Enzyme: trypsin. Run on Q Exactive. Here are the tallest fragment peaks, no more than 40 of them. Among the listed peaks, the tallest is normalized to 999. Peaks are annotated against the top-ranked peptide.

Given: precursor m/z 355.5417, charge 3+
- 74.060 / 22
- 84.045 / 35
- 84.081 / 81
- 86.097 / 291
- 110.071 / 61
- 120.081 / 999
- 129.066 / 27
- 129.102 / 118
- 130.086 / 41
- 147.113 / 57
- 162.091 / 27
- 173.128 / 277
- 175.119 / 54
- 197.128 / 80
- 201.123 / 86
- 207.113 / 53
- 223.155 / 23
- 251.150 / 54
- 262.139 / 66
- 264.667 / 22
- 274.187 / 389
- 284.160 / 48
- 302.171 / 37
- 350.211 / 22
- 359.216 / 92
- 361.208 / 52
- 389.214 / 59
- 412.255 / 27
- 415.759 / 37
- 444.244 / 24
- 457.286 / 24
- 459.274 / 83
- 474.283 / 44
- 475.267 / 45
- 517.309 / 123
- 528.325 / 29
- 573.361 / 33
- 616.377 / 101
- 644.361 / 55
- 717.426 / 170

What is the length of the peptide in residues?
9 residues long.

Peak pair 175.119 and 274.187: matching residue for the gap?
The residue matching the gap of 99.068 is valine (V), residue mass 99.068.

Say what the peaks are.
175.119 [y1 +R] | 274.187 [y2 +V] | 389.214 [y3 +D] | 517.309 [y4 +K] | 616.377 [y5 +V] | 717.426 [y6 +T] | 359.216 [y6^2] | 415.759 [y7^2 +L] | 459.274 [y8^2 +S] | 350.211 [y6-18^2] | 207.113 [a2] | 173.128 [int SL-28] | 201.123 [int SL] | 284.160 [int SLT-18] | 302.171 [int SLT] | 444.244 [int TVKD] | 74.060 [immonium T] | 84.081 [immonium K-17] | 86.097 [immonium L/I] | 120.081 [immonium F]

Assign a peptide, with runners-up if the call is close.
FSLTVKDVR 0.99